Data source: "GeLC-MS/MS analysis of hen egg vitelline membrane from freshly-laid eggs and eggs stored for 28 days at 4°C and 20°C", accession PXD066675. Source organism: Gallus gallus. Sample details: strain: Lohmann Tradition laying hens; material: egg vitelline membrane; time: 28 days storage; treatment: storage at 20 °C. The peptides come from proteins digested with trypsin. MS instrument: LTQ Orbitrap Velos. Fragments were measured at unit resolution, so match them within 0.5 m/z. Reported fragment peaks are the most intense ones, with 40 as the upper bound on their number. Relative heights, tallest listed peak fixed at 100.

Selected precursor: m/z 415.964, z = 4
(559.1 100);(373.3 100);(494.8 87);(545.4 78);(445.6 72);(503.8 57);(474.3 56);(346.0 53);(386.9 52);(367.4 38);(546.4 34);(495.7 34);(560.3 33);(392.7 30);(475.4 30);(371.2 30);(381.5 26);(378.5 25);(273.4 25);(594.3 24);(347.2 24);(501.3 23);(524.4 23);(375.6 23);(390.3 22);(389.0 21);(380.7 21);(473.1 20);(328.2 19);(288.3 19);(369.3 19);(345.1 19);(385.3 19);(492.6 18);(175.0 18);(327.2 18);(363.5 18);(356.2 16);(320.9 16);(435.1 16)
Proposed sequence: NRC[Carbamidomethyl]KGTD[Carbamidomethyl]VQAWIR (prob. 0.35); else [Carbamidomethyl]-NRC[Carbamidomethyl]KGTDVQAWIR (prob. 0.35); else NRC[Carbamidomethyl]K[Carbamidomethyl]GTDVQAWIR (prob. 0.20)
The peaks do not settle the modification site.
Source protein: Lysozyme C (LYZ, P00698) | Protein positions: 131-143
Annotation under the best match:
175.0: y1
273.4: y4(2+)
288.3: y2
373.3: b9(3+)
386.9: y6(2+)
445.6: b7(2+)
473.1: y7(2+)
474.3: y3
494.8: b8(2+)
545.4: y4
546.4: y4+i
559.1: b9(2+) or b4
594.3: b10(2+)